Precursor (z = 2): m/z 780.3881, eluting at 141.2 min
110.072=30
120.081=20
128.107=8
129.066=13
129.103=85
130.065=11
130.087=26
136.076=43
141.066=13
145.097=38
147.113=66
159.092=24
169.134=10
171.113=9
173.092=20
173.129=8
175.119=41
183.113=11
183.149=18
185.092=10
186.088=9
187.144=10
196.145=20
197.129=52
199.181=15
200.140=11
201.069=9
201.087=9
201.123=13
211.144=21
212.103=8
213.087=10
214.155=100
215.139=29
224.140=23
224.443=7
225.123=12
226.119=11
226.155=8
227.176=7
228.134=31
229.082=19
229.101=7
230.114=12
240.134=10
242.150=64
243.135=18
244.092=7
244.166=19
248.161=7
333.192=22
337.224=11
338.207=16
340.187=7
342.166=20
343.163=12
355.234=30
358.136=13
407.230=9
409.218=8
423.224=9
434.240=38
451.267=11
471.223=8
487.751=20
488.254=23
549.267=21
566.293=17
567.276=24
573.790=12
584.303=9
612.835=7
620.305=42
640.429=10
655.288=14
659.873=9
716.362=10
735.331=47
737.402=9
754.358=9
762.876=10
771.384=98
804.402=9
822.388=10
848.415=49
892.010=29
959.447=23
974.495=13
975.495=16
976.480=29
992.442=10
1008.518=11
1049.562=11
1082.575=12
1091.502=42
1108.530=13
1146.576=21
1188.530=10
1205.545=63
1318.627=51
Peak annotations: a2 = 214.155, precursor-H2O++ = 771.384, y1-H2O = 129.103, y1 = 147.113, b2 = 242.150, y10 = 1205.545, y11 = 1318.627, y7 = 848.415, y6 = 735.331, y5 = 620.305, y9 = 1091.502, y3 = 434.240, internal LN = 228.134, b3 = 355.234, y8 = 976.480, y1-NH3 = 130.087, immonium W = 159.092, b5-NH3 = 567.276, b2-H2O = 224.140, y8-NH3 = 959.447, y2 = 333.192, y4 = 549.267, b5-H2O = 566.293, b3-NH3 = 338.207, internal LL-CO = 199.181, internal NDQ = 358.136, b10-H2O = 1108.530, b2-NH3 = 225.123, internal LND = 343.163, b3-H2O = 337.224, internal LN-CO = 200.140, b4-H2O = 451.267, y12++ = 716.362, b5 = 584.303, internal LNDQ = 471.223, internal DQ = 244.092, internal LL = 227.176
Peptide: QLLNDQLDADTWK (confidence 99%)
Modified residues: none; Formula: C68H106N18O24; Calculated monoisotopic mass: 1558.7627 Da; Mass error: -0.7 ppm; Bond coverage: 12 of 12; Residues the ladder does not order: none

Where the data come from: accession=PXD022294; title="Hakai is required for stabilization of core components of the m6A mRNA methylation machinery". Taxon: Drosophila melanogaster. Conditions of this sample: strain: S2R+; material: cells; genotype: control knockdown (lacZ dsRNA). Protease: trypsin. Spectra were acquired by HCD fragmentation; the instrument was Q Exactive Plus.